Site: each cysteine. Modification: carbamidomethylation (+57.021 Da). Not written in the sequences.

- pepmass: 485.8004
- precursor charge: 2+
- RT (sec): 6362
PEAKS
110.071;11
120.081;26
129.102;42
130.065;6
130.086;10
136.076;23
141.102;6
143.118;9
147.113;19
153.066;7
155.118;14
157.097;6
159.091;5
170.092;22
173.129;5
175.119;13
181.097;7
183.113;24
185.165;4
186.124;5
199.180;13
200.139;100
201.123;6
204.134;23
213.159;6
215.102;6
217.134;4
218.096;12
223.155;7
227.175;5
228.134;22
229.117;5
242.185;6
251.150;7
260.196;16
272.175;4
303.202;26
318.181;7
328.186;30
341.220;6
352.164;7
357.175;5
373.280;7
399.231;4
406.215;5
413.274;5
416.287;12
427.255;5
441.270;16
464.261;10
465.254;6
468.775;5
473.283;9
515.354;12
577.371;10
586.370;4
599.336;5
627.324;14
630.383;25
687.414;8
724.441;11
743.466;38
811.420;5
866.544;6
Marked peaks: 147.113 is y1, 204.134 is y2, 303.202 is y3, 416.287 is y4, 515.354 is y5, 630.383 is y6, 743.466 is y7, 228.134 is b2, 341.220 is b3, 129.102 is y1-H2O, 130.086 is y1-NH3, 186.124 is y2-H2O, 200.139 is a2, 328.186 is internal LDV, 427.255 is internal DVLV, 441.270 is internal LLDV
Candidates: {"NLLDVLVGK": "99%"}
Modified residues: none; Formula: C44H79N11O13; Monoisotopic mass: 969.5859 Da; Share of listed intensity explained: 49%; Bonds covered: 7 of 8; Precursor neutral mass: 969.586 Da

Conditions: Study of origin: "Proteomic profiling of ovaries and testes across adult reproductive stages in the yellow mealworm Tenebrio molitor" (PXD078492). The specimen is from Tenebrio molitor. Sample conditions: material: ovary; time: 1 days post-eclosion. Protease used: trypsin. The mass spectrometer used was Q Exactive HF, with HCD as the fragmentation method.